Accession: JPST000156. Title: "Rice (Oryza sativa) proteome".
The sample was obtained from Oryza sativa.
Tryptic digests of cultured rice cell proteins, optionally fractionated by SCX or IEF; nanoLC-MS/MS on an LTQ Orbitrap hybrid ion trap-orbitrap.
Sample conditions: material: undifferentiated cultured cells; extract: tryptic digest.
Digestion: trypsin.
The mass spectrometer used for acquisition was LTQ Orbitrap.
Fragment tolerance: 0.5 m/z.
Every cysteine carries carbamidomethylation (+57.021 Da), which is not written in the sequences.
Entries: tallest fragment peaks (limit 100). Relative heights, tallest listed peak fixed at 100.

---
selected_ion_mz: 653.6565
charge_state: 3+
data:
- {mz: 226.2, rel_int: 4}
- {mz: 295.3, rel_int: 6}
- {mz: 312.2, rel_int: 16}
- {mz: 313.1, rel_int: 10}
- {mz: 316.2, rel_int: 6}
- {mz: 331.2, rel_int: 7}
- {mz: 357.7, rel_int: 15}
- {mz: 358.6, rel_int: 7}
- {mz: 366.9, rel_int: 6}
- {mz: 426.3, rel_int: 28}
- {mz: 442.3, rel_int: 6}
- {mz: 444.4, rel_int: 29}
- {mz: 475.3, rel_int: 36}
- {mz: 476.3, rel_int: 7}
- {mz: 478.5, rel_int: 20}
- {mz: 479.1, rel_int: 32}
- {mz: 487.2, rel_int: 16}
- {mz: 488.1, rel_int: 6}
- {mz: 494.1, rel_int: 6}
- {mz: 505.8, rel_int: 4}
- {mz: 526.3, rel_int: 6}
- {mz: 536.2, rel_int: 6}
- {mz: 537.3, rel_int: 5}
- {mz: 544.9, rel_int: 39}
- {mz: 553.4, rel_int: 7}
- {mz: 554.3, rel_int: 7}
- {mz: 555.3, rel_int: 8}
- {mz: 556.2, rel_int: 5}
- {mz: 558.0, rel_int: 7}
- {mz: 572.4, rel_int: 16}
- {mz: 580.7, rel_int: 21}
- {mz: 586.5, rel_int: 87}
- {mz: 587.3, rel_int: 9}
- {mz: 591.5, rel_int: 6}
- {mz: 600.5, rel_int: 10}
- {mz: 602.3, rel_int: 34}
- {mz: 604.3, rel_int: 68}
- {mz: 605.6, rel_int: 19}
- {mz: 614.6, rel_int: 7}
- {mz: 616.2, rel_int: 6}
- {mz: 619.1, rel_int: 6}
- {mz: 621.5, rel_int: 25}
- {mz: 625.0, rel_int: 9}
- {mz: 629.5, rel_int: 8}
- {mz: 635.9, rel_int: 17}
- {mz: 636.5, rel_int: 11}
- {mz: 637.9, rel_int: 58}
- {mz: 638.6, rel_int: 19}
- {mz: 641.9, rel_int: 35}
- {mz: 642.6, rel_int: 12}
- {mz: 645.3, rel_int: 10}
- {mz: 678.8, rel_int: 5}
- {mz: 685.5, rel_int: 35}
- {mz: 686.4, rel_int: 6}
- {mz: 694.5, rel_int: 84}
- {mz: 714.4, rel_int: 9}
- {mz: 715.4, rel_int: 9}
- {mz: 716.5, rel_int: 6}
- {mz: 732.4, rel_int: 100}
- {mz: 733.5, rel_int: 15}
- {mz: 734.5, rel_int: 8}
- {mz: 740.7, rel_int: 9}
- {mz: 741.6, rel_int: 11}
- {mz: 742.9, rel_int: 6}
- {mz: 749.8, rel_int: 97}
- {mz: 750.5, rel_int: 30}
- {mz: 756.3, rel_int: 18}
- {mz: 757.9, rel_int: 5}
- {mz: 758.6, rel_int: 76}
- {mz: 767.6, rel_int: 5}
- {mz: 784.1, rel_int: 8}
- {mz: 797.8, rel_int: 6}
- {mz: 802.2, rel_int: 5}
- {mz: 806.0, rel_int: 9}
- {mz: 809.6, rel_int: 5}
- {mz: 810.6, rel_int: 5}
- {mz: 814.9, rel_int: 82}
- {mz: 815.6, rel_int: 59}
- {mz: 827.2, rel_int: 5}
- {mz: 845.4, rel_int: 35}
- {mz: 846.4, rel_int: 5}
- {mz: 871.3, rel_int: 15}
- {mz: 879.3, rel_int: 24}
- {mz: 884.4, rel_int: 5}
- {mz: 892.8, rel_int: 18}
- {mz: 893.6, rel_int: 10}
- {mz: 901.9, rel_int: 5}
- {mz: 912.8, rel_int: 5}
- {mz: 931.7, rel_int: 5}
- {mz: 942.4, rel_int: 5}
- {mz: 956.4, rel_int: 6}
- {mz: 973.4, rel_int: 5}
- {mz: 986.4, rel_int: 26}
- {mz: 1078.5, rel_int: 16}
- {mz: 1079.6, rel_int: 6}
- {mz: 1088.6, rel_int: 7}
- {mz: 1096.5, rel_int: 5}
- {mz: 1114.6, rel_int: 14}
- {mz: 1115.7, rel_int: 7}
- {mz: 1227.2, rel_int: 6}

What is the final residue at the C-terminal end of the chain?
Arginine, written R.

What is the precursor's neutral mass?
(m/z − 1.00728) × 3 = 1957.948 Da.

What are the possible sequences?
SDKLQLADDQLQEYHR [99%]

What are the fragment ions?
- 312.2: y2 +HR
- 475.3: y3 +Y
- 604.3: y4 +E
- 732.4: y5 +Q
- 845.4: y6 +L
- 973.4: y7 +Q
- 1088.6: y8 +D
- 544.9: y8^2
- 602.3: y9^2 +D
- 637.9: y10^2 +A
- 694.5: y11^2 +L
- 758.6: y12^2 +Q
- 814.9: y13^2 +L
- 879.3: y14^2 +K
- 586.5: y14^3
- 625.0: y15^3 +D
- 331.2: b3 +SDK
- 444.4: b4 +L
- 572.4: b5 +Q
- 685.5: b6 +L
- 756.3: b7 +A
- 986.4: b9 +DD
- 1114.6: b10 +Q
- 558.0: b10^2
- 742.9: b13^2 +LQE
- 892.8: b15^2 +YH
- 587.3: y4-NH3
- 714.4: y5-H2O
- 806.0: y13-H2O^2
- 426.3: b4-H2O
- 555.3: b5-NH3
- 605.6: b11-H2O^2
- 476.3: y3 isotope
- 686.4: b6 isotope
- 733.5: y5 isotope
- 846.4: y6 isotope
- 1115.7: b10 isotope

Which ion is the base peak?
It is y5 at m/z 732.4: the last 5 residues (QEYHR), charge 1+.

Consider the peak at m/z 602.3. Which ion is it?
m/z: 602.3 | Ion: y9^2 | Description: the last 9 residues (DDQLQEYHR), charge 2+

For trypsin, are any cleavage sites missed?
Yes: after K3 (1 in all).